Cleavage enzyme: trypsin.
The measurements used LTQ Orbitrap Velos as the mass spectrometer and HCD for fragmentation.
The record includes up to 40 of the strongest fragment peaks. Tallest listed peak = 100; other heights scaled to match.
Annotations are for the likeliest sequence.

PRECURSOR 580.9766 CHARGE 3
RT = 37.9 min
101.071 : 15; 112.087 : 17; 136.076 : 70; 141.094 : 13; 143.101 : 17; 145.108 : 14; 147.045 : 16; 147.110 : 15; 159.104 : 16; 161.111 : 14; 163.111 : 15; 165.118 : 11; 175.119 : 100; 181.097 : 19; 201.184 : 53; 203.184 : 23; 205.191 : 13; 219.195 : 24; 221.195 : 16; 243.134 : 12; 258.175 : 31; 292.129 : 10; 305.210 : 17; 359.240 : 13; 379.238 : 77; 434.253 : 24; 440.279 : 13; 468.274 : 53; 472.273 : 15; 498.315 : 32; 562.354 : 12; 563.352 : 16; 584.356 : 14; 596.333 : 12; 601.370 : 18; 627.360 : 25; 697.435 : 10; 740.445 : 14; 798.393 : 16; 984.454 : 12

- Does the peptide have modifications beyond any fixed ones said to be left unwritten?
  Yes. The peptide carries the following: an iTRAQ 8-plex tag on the N-terminus.

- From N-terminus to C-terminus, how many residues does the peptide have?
  Its length is 12 residues.

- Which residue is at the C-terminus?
  Arginine, R.

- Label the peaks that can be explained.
  175.119 [y1] | 258.175 [y4 2+] | 379.238 [y6 2+] | 472.273 [y8 2+] | 468.274 [b1] | 596.333 [b2] | 798.393 [b4] | 984.454 [b6] | 498.315 [y4-NH3] | 627.360 [y5-NH3] | 740.445 [y6-NH3] | 440.279 [a1] | 243.134 [int LE] | 101.071 [Imm-Q] | 112.087 [Imm-R-NH3] | 136.076 [Imm-Y] | 305.210 [cleaved tag]

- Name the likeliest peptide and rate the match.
  (itraq8)-YQSDADLEALRR
Conf.: high, 99%
Close rivals: none in contention

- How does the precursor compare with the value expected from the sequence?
  The calculated m/z is 580.9776, so the error is -1.7 ppm.

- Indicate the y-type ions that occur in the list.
  y1, y4, y6 and y8.